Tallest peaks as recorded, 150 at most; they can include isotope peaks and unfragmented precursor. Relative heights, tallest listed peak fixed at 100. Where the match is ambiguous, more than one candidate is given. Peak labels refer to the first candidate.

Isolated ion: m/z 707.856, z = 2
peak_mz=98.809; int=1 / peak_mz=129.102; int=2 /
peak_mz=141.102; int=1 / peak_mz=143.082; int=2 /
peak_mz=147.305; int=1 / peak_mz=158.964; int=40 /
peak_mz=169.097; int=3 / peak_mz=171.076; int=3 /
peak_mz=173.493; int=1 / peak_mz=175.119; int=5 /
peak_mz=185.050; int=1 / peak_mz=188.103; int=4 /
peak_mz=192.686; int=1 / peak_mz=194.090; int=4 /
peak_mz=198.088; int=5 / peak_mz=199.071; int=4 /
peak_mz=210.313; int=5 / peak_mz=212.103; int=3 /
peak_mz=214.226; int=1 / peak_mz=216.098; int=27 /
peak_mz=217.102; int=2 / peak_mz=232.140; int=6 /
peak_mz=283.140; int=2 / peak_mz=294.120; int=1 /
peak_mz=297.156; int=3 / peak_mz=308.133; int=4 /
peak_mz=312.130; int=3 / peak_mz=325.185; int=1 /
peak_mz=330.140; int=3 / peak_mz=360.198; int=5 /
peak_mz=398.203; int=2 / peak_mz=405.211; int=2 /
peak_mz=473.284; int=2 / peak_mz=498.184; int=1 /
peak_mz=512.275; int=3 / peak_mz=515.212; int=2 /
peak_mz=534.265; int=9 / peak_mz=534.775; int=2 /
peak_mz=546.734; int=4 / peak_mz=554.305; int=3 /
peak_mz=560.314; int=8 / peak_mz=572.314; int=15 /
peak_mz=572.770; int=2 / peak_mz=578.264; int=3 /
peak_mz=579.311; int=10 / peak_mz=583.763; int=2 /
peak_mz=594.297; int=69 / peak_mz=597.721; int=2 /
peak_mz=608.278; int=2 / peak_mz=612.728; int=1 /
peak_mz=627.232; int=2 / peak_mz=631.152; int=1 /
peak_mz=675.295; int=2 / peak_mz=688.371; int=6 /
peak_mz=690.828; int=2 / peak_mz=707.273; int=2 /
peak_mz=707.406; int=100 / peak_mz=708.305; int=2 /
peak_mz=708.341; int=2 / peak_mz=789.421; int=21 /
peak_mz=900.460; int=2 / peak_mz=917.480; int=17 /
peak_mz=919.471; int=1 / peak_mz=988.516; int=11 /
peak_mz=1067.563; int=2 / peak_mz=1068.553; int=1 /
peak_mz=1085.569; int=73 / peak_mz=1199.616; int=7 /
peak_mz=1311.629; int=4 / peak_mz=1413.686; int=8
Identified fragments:
y1 +R	175.119
y2 +G	232.140
y3 +Q	360.198
y4 +I	473.284
y5 +S	560.314
y6 +Q	688.371
y7 +T	789.421
y8 +Q	917.480
y9 +A	988.516
y10 +P	1085.569
y11 +N	1199.616
b2 +NT	216.098
b3 +N	330.140
y8-NH3	900.460
y10-H2O	1067.563
y10-NH3++	534.775
b2-H2O	198.088
b2-NH3	199.071
b3-H2O	312.130
b6-H2O	608.278
a2	188.103
internal PA-CO	141.102
internal PA	169.097
internal NP	212.103
internal NPA	283.140
internal PAQ	297.156
internal PAQT	398.203
b2 isotope	217.102
Ranked matches:
* NTNPAQTQSIQGR: 99%
Calculated mass: 1413.6961 Da
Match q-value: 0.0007
From protein: Putative Surface associated S-layer protein (NCAV_0187, A0A2K5AP30)
Position in protein: 904-916
Termini: one end was not made by the enzyme

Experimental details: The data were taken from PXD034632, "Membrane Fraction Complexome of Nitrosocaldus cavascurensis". Biological source: Candidatus Nitrosocaldus cavascurensis. Experimental condition: material: cell membrane fraction; medium: freshwater medium with 1 mM ammonium chloride and 1 mM pyruvate; setting: bioreactor batch culture at 68 °C, pH 7.0; extract: n-dodecyl-beta-D-maltoside solubilized membrane proteins, blue-native PAGE gel bands. The peptides come from proteins digested with trypsin. MS/MS acquired on Q Exactive HF. These are deconvoluted peaks, so an ion of higher charge, the precursor included, can appear at its 1+ m/z.